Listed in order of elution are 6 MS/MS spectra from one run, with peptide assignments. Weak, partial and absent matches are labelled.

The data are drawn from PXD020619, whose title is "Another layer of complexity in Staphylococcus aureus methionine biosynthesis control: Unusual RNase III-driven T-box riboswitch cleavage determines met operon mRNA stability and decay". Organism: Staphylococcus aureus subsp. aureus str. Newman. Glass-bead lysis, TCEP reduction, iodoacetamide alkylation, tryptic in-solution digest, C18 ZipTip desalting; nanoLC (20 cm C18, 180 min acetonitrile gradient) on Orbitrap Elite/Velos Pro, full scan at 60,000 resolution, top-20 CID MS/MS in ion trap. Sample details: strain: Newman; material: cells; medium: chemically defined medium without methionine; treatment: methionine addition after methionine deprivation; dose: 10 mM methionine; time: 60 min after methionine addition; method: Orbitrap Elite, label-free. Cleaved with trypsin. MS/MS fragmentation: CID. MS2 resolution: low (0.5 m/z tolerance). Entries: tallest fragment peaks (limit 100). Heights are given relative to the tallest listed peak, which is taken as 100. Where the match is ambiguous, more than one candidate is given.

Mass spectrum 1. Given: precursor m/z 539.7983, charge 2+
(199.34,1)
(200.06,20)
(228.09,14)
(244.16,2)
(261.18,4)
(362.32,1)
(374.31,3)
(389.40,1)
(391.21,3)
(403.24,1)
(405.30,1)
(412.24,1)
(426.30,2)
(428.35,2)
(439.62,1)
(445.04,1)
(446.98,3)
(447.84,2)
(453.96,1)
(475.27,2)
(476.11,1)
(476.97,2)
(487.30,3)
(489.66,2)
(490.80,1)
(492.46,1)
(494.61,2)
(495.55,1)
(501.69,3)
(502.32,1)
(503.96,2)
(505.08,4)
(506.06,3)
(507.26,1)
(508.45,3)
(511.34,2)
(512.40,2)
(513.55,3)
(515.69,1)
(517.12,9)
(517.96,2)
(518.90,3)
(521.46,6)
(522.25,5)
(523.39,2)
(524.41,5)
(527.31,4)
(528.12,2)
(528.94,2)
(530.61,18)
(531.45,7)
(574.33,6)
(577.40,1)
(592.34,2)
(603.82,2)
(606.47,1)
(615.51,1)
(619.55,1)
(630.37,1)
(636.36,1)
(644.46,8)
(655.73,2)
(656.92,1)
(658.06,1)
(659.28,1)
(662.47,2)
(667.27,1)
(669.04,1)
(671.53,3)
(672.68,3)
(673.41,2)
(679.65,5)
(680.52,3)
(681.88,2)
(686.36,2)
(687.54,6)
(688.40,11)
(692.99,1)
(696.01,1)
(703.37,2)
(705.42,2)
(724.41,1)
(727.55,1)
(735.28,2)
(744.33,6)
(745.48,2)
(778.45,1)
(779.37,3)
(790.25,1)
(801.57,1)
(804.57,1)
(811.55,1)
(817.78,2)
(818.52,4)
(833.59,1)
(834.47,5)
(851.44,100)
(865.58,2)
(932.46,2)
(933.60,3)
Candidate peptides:
1. (cam)-AVYNSILNK, 65%
Ion assignments: 200.06: a2, 228.09: b2, 261.18: y2, 374.31: y3, 391.21: b3, 530.61: prec-H2O^2, 592.34: b5, 688.40: y6, 705.42: b6, 818.52: b7, 834.47: y7-NH3, 851.44: y7, 932.46: b8

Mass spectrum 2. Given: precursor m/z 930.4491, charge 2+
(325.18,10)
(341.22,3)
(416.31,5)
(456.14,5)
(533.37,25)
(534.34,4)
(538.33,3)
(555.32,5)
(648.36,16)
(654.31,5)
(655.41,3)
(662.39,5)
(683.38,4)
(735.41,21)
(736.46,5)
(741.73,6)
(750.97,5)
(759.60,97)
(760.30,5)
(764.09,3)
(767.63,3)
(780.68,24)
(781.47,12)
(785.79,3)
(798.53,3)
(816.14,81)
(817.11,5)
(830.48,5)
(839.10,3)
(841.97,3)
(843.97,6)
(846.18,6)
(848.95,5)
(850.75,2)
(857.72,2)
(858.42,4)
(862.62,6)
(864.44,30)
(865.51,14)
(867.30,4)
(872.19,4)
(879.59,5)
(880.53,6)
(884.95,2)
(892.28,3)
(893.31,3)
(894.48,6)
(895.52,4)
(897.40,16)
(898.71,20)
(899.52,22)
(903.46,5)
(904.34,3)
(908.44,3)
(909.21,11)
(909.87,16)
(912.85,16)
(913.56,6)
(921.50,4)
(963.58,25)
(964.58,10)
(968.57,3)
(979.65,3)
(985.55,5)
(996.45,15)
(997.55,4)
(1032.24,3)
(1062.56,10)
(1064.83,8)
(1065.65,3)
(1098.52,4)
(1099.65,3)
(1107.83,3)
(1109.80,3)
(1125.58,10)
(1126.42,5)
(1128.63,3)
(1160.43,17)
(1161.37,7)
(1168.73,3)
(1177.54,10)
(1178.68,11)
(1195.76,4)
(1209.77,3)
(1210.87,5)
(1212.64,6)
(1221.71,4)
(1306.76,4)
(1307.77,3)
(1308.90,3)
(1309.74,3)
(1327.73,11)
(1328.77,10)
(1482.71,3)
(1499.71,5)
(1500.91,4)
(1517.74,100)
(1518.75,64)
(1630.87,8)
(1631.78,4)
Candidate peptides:
1. (cam)-ATLPNEDVVESDPSTTK, 55%
Ion assignments: 325.18: b3-H2O, 533.37: y5, 534.34: y5+i, 648.36: y6, 683.38: b6, 735.41: y7, 736.46: y7+i, 759.60: y14^2, 798.53: b7, 816.14: y15^2, 864.44: y8, 865.51: y8+i, 880.53: b8-NH3, 897.40: b8, 921.50: prec-H2O^2, 963.58: y9, 964.58: y9+i, 968.57: a9, 996.45: b9, 997.55: b9+i, 1062.56: y10, 1125.58: b10, 1126.42: b10+i, 1177.54: y11, 1212.64: b11, 1306.76: y12, 1307.77: y12+i, 1327.73: b12, 1328.77: b12+i, 1499.71: y14-H2O, 1500.91: y14-H2O+i, 1517.74: y14, 1518.75: y14+i, 1630.87: y15, 1631.78: y15+i

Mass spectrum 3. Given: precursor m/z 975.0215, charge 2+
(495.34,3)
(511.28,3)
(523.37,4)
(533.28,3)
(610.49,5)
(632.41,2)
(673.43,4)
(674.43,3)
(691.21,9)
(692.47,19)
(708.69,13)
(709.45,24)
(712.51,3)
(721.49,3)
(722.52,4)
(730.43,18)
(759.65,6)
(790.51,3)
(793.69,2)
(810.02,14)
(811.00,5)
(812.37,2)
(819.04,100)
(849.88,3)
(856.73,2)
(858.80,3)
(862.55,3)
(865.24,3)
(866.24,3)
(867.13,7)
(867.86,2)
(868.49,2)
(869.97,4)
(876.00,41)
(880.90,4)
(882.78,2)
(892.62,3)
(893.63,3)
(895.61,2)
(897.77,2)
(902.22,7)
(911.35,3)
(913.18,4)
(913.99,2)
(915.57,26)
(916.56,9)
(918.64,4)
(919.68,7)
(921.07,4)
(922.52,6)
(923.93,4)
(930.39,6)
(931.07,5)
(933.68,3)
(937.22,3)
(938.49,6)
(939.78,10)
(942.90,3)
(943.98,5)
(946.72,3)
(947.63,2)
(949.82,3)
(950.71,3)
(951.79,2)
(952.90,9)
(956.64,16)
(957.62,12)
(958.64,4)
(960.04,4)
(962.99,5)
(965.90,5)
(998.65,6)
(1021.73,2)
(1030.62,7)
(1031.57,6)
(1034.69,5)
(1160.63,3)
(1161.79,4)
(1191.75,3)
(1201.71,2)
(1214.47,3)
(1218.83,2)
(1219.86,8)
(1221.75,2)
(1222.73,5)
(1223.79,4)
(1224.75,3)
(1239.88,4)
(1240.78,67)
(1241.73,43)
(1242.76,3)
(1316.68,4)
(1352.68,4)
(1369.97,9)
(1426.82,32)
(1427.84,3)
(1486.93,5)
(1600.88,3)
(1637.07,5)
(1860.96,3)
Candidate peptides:
1. VVNPLGQ(deam)PIDGQGPINTTK, 98%
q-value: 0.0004; Order taken from the database: P4-L5, P8-I9, G11-Q12, P14-I15, T17-K19
Ion assignments: 495.34: a5, 523.37: b5, 673.43: y6, 692.47: b7-NH3, 709.45: b7, 712.51: y7-H2O, 730.43: y7, 810.02: y16-H2O^2, 819.04: y16^2, 876.00: y17^2, 915.57: y9, 916.56: y9+i, 919.68: b9, 1030.62: y10, 1031.57: y10+i, 1034.69: b10, 1191.75: a12, 1201.71: b12-H2O, 1219.86: b12, 1222.73: y12-H2O, 1240.78: y12, 1241.73: y12+i, 1369.97: y13, 1426.82: y14, 1427.84: y14+i, 1486.93: b15, 1600.88: b16

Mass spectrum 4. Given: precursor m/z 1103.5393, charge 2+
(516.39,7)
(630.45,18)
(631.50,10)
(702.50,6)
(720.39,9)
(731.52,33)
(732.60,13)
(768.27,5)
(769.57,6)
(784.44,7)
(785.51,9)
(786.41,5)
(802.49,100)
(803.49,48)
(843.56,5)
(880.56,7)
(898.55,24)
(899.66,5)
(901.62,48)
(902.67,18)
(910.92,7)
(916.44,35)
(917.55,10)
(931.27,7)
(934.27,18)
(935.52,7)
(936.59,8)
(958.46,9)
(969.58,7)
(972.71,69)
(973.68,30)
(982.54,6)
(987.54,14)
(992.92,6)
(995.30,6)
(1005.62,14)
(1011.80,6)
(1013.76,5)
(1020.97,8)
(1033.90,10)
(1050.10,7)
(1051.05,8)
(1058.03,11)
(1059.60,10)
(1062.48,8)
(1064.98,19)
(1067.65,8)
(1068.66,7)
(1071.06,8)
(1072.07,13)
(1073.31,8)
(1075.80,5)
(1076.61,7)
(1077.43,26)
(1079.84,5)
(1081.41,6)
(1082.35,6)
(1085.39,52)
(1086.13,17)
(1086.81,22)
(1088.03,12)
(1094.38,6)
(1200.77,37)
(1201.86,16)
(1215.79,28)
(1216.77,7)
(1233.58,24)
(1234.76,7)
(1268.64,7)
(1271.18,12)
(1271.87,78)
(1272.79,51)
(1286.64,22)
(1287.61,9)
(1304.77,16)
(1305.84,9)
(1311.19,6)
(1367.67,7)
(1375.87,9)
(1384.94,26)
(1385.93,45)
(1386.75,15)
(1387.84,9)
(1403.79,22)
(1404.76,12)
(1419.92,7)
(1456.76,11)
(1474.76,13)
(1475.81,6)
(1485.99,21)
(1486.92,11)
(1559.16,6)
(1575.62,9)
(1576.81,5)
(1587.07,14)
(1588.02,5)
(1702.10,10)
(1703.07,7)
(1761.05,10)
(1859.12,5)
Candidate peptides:
1. SGETEDTTIADIAVATNAGQIK as its M+1 isotope, 90%
Order taken from the database: G2-E5, G19-K22
Ion assignments: 516.39: y5, 630.45: y6, 702.50: b7-H2O, 720.39: b7, 731.52: y7, 732.60: y7+i, 784.44: y8-H2O, 802.49: y8, 803.49: y8+i, 901.62: y9, 902.67: y9+i, 916.44: b9-H2O or y18^2, 934.27: b9, 972.71: y10, 973.68: y10+i, 987.54: b10-H2O, 1005.62: b10, 1059.60: y21^2, 1067.65: y11-H2O, 1085.39: y11, 1094.38: prec-H2O^2, 1200.77: y12, 1201.86: y12+i, 1215.79: b12-H2O, 1216.77: b12-H2O+i, 1233.58: b12, 1234.76: b12+i, 1271.87: y13, 1272.79: y13+i, 1286.64: b13-H2O, 1287.61: b13-H2O+i, 1304.77: b13, 1305.84: b13+i, 1384.94: y14, 1403.79: b14, 1404.76: b14+i, 1456.76: b15-H2O, 1474.76: b15, 1475.81: b15+i, 1485.99: y15, 1486.92: y15+i, 1587.07: y16, 1588.02: y16+i, 1702.10: y17, 1703.07: y17+i, 1761.05: b18

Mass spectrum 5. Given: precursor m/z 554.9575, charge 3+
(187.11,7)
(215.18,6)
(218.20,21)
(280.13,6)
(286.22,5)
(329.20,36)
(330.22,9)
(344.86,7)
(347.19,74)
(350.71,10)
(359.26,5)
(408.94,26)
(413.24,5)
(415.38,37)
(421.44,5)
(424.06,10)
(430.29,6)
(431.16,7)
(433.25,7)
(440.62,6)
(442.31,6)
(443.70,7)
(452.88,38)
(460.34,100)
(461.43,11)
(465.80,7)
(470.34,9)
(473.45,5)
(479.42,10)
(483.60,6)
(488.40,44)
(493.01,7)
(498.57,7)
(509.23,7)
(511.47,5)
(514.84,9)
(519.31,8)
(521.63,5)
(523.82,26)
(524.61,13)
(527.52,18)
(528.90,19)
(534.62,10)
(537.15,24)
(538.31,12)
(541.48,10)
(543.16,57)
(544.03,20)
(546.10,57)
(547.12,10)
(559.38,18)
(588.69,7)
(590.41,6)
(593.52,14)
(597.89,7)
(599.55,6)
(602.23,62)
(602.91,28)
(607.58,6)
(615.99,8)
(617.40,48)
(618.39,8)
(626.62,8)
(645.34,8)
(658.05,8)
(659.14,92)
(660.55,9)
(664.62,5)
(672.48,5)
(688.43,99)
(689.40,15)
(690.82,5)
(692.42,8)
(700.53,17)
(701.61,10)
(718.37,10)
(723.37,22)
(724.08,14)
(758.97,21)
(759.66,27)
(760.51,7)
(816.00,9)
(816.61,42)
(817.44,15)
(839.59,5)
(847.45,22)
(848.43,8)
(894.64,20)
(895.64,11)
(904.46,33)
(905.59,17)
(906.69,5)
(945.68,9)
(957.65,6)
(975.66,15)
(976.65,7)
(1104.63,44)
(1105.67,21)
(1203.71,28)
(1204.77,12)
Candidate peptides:
1. FN(deam)GILATEGAEVLEAK, 90%
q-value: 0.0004; Order taken from the database: F1-G3, L5-A6, A15-K16
Ion assignments: 218.20: y2, 329.20: y3-H2O, 344.86: y6^2, 347.19: y3, 408.94: y8^2, 415.38: b8-H2O^2, 433.25: b4, 442.31: y4-H2O, 452.88: b9^2, 460.34: y4, 461.43: y4+i, 473.45: y9^2, 479.42: b10-H2O^2, 488.40: b10^2, 514.84: y10-H2O^2, 523.82: y10^2, 559.38: y5, 593.52: b12-H2O^2, 602.23: b12^2, 615.99: y12^2, 617.40: b6, 618.39: b6+i, 659.14: b13^2, 672.48: y13^2, 688.43: y6, 689.40: y6+i, 718.37: b7, 723.37: b14^2, 816.61: y8, 817.44: y8+i, 847.45: b8, 848.43: b8+i, 904.46: b9, 905.59: b9+i, 945.68: y9, 975.66: b10, 976.65: b10+i, 1104.63: b11, 1105.67: b11+i, 1203.71: b12, 1204.77: b12+i

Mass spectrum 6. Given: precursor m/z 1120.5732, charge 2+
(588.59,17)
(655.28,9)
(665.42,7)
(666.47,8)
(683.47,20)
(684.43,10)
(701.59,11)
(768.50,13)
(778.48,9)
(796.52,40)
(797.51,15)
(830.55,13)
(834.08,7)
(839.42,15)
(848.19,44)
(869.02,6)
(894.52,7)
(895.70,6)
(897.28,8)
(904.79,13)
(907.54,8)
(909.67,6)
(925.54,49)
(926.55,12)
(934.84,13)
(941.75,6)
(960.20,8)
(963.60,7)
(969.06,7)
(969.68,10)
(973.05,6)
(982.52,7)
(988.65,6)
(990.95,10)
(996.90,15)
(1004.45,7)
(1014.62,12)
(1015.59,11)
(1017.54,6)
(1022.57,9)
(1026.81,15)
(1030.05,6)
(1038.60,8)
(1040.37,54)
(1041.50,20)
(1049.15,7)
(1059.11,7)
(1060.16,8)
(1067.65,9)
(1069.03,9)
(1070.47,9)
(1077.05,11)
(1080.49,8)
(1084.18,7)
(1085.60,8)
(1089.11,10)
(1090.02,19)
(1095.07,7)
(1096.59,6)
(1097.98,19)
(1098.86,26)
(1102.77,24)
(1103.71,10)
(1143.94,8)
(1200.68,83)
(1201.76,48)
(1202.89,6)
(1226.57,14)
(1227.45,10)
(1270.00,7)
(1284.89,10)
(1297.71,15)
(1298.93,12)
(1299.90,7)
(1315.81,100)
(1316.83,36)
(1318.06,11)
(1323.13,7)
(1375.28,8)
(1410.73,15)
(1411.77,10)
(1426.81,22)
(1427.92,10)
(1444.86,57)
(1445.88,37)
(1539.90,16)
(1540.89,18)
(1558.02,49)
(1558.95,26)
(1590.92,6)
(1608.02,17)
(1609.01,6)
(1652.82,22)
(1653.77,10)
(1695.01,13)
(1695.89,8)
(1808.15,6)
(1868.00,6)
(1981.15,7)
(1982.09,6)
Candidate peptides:
1. STDELHLEN(deam)GEALEISQLLK, 99%
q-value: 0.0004; Order taken from the database: S1-T2, S16-Q17, L19-K20
Ion assignments: 588.59: y5, 655.28: a6, 665.42: b6-H2O, 683.47: b6, 684.43: b6+i, 701.59: y6, 768.50: a7, 778.48: b7-H2O, 796.52: b7, 797.51: b7+i, 830.55: y7, 848.19: y15^2, 904.79: y16^2, 907.54: b8-H2O, 925.54: b8, 926.55: b8+i, 969.06: y17^2, 1014.62: y9, 1022.57: b9-H2O, 1026.81: y18^2, 1040.37: b9, 1041.50: b9+i, 1080.49: b10-NH3, 1143.94: y10, 1200.68: y11, 1201.76: y11+i, 1226.57: b11, 1227.45: b11+i, 1297.71: b12, 1315.81: y12, 1316.83: y12+i, 1410.73: b13, 1411.77: b13+i, 1426.81: y13-H2O, 1427.92: y13-H2O+i, 1444.86: y13, 1445.88: y13+i, 1539.90: b14 or y14-H2O, 1540.89: y14-NH3, 1558.02: y14, 1558.95: y14+i, 1652.82: b15, 1653.77: b15+i, 1695.01: y15, 1695.89: y15+i, 1808.15: y16, 1868.00: b17, 1981.15: b18, 1982.09: b18+i